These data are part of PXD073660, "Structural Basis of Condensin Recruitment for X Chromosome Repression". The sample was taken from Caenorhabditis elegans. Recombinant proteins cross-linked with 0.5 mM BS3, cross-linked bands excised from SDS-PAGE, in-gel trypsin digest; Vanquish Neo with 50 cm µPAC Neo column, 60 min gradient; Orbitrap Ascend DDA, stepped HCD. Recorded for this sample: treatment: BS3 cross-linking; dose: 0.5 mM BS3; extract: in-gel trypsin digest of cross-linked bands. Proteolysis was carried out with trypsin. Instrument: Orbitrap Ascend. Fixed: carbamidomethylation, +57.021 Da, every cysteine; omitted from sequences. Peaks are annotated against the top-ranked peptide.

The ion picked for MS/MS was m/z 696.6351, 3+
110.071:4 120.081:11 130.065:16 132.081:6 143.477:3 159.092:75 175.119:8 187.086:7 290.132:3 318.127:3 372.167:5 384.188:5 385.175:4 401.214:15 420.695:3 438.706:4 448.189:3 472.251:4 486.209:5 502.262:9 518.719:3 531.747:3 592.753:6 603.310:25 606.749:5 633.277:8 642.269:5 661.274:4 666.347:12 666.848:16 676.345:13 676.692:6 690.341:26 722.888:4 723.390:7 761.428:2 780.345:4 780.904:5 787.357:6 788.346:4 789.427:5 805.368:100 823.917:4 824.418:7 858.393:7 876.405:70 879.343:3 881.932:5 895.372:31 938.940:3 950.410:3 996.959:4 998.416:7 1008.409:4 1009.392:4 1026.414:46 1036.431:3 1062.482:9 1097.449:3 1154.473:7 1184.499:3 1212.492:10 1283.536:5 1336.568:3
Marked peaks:
| m/z | ion |
|---|---|
| 110.071 | immonium H |
| 120.081 | immonium F |
| 159.092 | immonium W |
| 175.119 | y1 |
| 290.132 | int(MW-CO) |
| 318.127 | int(MW) |
| 372.167 | b3 |
| 384.188 | y3-NH3 |
| 401.214 | y3 |
| 438.706 | y8^2 |
| 448.189 | b7^2 |
| 486.209 | b4 |
| 502.262 | y4 |
| 531.747 | y9^2 |
| 603.310 | y5 |
| 606.749 | b9^2 |
| 633.277 | b5 |
| 642.269 | b10^2 |
| 690.341 | y6 |
| 780.345 | b6 |
| 787.357 | y7-H2O |
| 788.346 | y7-NH3 |
| 805.368 | y7 |
| 858.393 | y8-H2O |
| 876.405 | y8 |
| 895.372 | b7 |
| 998.416 | a8 |
| 1008.409 | b8-H2O |
| 1009.392 | b8-NH3 |
| 1026.414 | b8 |
| 1062.482 | y9 |
| 1184.499 | a9 |
| 1212.492 | b9 |
| 1283.536 | b10 |
Proposed peptide: SFHNFFDMWAN[+0.9840]STTPER - 0.99
Mods: deamidation on N11; Chemical formula: C94H126N24O29S; Precursor error: -0.4 ppm; Matched intensity: 76%; Bonds covered: 13 of 16; Protein: Condensin complex subunit capg-1 (capg-1, G5EFJ4); Measured neutral mass: 2086.883 Da; Stretches of unproven order: S1-H3, P15-E16